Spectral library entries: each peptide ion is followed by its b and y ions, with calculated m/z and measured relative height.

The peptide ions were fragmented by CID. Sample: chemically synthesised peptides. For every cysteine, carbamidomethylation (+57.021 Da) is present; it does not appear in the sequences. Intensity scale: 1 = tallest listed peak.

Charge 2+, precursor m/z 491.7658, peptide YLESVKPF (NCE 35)
166.09	0.05 (y1)
263.14	0.19 (y2)
277.15	0.46 (b2)
353.69	0.03 (y6^2)
391.23	0.14 (y3)
406.20	0.14 (b3)
409.23	0.05 (b7^2)
410.23	0.02 (y7^2)
577.33	0.29 (y5)
592.30	0.08 (b5)
706.38	1.00 (y6)
720.39	0.05 (b6)
817.45	0.03 (b7)
819.46	0.03 (y7)

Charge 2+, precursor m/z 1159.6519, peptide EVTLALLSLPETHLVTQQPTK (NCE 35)
345.21	0.01 (y3)
514.29	0.02 (b5)
627.37	0.04 (b6)
702.38	0.06 (y6)
702.89	0.01 (b13^2)
740.46	0.03 (b7)
801.45	0.03 (y7)
808.97	0.12 (b15^2)
827.49	0.02 (b8)
846.47	0.02 (y15^2)
903.01	0.03 (y16^2)
914.53	0.03 (y8)
923.52	0.02 (b17^2)
938.53	0.02 (y17^2)
995.07	0.02 (y18^2)
1036.08	0.01 (b19^2)
1045.60	0.04 (y19^2)
1051.59	0.04 (y9)
1086.60	0.01 (b20^2)
1095.13	0.03 (y20^2)
1281.68	0.02 (y11)
1378.73	1.00 (y12)
1491.82	0.15 (y13)
1517.86	0.03 (b14)
1578.85	0.25 (y14)
1616.93	0.06 (b15)
1691.93	0.09 (y15)
1805.02	0.02 (y16)
1846.03	0.02 (b17)
1974.09	0.05 (b18)

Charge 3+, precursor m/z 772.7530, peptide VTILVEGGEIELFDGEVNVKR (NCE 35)
314.21	0.02 (b3)
401.23	0.01 (y7^2)
427.29	0.10 (b4)
526.36	0.06 (b5)
615.39	0.01 (y5)
653.34	0.02 (y11^2)
655.40	0.06 (b6)
709.89	0.03 (y12^2)
712.42	0.03 (b7)
744.44	0.02 (y6)
801.46	0.04 (y7)
802.92	0.19 (y14^2)
831.43	0.67 (y15^2)
895.95	0.94 (y16^2)
898.49	0.03 (b9)
945.48	1.00 (y17^2)
1002.03	0.65 (y18^2)
1058.57	0.44 (y19^2)
1109.09	0.05 (y20^2)

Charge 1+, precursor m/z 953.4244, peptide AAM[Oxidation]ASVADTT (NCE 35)
361.15	0.02 (b4)
448.19	0.04 (b5)
506.25	0.02 (y5)
547.25	0.18 (b6)
593.28	0.04 (y6)
618.29	0.24 (b7)
664.31	0.02 (y7)
733.32	0.33 (b8)
811.35	0.08 (y8)
834.37	1.00 (b9)